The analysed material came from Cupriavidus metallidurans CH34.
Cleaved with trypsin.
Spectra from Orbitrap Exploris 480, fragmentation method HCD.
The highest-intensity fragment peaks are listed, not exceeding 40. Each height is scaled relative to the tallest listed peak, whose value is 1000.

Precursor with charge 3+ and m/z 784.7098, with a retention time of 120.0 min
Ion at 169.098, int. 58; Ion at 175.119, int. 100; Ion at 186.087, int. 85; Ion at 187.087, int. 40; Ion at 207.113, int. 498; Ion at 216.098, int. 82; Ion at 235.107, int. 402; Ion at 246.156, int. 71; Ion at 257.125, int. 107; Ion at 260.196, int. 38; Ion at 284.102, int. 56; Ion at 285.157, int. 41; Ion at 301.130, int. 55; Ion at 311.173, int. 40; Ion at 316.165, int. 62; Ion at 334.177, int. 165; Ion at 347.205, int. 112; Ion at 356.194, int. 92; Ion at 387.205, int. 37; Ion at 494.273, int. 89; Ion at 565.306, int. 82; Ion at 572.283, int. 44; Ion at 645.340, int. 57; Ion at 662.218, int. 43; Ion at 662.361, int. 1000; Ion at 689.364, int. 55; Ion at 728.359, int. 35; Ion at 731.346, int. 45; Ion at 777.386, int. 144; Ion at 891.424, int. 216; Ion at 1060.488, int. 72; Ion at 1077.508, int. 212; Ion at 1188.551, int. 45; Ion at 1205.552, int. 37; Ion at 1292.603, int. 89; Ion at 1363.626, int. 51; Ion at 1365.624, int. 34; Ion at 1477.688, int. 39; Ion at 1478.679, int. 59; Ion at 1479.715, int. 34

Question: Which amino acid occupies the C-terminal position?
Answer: Arginine, R.

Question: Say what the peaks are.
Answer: 175.119 (y1 +R); 246.156 (y2 +A); 347.205 (y3 +T); 494.273 (y4 +F); 565.306 (y5 +A); 662.361 (y6 +P); 777.386 (y7 +D); 891.424 (y8 +N); 1077.508 (y9 +W); 1205.552 (y10 +Q); 1292.603 (y11 +S); 1363.626 (y12 +A); 1477.688 (y13 +N); 235.107 (b2 +SF); 334.177 (b3 +V); 689.364 (b7); 645.340 (y6-NH3); 1060.488 (y9-NH3); 1188.551 (y10-NH3); 316.165 (b3-H2O); 387.205 (b4-H2O); 572.283 (b6-H2O); 207.113 (a2); 169.098 (int. PA); 186.087 (int. GQ); 216.098 (int. SQ); 257.125 (int. AGQ); 285.157 (int. GQV); 301.130 (int. WN); 356.194 (int. VAGQ); 1478.679 (y13 M+1)

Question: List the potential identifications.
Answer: SFVAGQVWNASQWNDPAFTAR, 99%

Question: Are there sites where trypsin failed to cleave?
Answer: No, none.

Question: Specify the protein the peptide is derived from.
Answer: ABC-type dipeptide/oligopeptide/nickel transport system, substrate binding protein (dppA, Q1LEI6), residues 476 to 496.